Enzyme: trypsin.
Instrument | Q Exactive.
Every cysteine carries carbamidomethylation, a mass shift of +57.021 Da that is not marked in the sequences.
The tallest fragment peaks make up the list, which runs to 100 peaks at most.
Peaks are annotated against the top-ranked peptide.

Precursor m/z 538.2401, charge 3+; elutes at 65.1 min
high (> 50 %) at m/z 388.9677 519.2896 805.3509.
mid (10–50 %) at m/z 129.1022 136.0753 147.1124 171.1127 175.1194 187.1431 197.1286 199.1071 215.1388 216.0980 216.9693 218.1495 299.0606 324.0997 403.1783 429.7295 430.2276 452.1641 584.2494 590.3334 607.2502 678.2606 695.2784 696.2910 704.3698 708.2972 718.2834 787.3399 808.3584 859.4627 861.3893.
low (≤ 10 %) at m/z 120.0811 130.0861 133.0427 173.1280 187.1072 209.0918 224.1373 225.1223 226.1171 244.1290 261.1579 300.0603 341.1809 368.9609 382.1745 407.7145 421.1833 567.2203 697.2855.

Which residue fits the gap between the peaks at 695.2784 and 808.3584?
The gap amounts to 113.0800; the matching residue is leucine or isoleucine (L/I) at residue mass 113.0841.

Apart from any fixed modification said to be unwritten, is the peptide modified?
No, there is none to report.

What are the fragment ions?
| m/z | ion |
|---|---|
| 129.1022 | y1-H2O+ |
| 130.0861 | y1-NH3+ |
| 133.0427 | C(cam) immonium |
| 136.0753 | Y immonium |
| 147.1124 | y1+ |
| 226.1171 | b2-H2O+ |
| 244.1290 | b2+ |
| 261.1579 | y2+ |
| 403.1783 | y7++ |
| 421.1833 | y3+ |
| 567.2203 | b4+ |
| 607.2502 | y5+ |
| 678.2606 | b5-NH3+ |
| 695.2784 | b5+ |
| 708.2972 | y6+ |
| 787.3399 | y7-H2O+ |
| 805.3509 | y7+ |
| 808.3584 | b6+ |

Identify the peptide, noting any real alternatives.
  DKYCQLPTGECNK, probability 99%

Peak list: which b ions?
b2, b4, b5 and b6.

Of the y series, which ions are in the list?
y1, y2, y3, y5, y6 and y7.

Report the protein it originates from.
Probable serine protease inhibitor (THAPSDRAFT_23814, B8C789, Thalassiosira pseudonana), residues 41 to 53 (other genes whose proteins hold it: 1).